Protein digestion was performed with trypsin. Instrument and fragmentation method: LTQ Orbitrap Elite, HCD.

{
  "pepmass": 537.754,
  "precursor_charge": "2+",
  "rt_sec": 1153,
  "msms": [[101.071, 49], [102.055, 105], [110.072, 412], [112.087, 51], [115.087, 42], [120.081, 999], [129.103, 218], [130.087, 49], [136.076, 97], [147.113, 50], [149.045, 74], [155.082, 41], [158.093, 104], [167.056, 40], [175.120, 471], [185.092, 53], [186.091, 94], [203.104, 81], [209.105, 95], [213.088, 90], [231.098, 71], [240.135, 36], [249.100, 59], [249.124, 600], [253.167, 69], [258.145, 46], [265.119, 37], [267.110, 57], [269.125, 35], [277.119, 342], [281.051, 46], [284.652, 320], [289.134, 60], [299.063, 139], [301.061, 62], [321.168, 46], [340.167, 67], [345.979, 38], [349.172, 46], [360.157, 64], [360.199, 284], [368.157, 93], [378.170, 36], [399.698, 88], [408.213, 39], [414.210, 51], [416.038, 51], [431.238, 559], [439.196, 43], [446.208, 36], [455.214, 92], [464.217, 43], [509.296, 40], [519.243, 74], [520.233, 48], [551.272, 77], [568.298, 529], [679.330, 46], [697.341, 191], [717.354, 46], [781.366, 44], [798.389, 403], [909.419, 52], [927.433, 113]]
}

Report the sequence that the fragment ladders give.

The neutral mass of the precursor (m/z 537.754, 2+) is 1073.493 Da.

y series, reading in from the C-terminus, initial value water plus a proton (19.018):
y1 175.120: +156.102 = R
y3 360.199: +185.079 = possibly A + N, or G + Q
y4 431.238: +71.039 = A
y5 568.298: +137.060 = H
y6 697.341: +129.043 = E
y7 798.389: +101.048 = T
y8 927.433: +129.044 = E
From the final y ion to the whole peptide (MH+): 147.07 = F

b series, N-terminal end first, starting from the mass of a proton (1.007):
b2 277.119: +276.112 = possibly E + F
b3 378.170: +101.051 = T

From these steps alone: FETEHA[185.079]R.

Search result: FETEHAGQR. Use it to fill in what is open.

GQ accounts for the 185.079 gap (calc. 185.080).
Whole peptide: calculated 1073.489 Da, measured 1073.493.

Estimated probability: 99%
Peak identities: {"101.07": "immonium Q", "102.06": "immonium E", "110.07": "immonium H", "112.09": "immonium R-17", "120.08": "immonium F", "158.09": "y_1-17", "175.12": "y_1", "203.10": "int ET-28", "209.11": "int HA", "213.09": "int ET-18", "231.10": "int ET", "249.10": "int EH-18", "249.12": "a_2", "267.11": "int EH", "277.12": "b_2", "284.65": "y_5^2", "340.17": "y_6-18^2", "349.17": "y_6^2", "360.16": "b_3-18", "360.20": "y_3", "368.16": "int TEH", "378.17": "b_3", "399.70": "y_7^2", "414.21": "y_4-17", "431.24": "y_4", "439.20": "int TEHA", "455.21": "y_8-18^2", "464.22": "y_8^2", "551.27": "y_5-17", "568.30": "y_5", "679.33": "y_6-18", "697.34": "y_6", "781.37": "y_7-17", "798.39": "y_7", "909.42": "y_8-18", "927.43": "y_8"}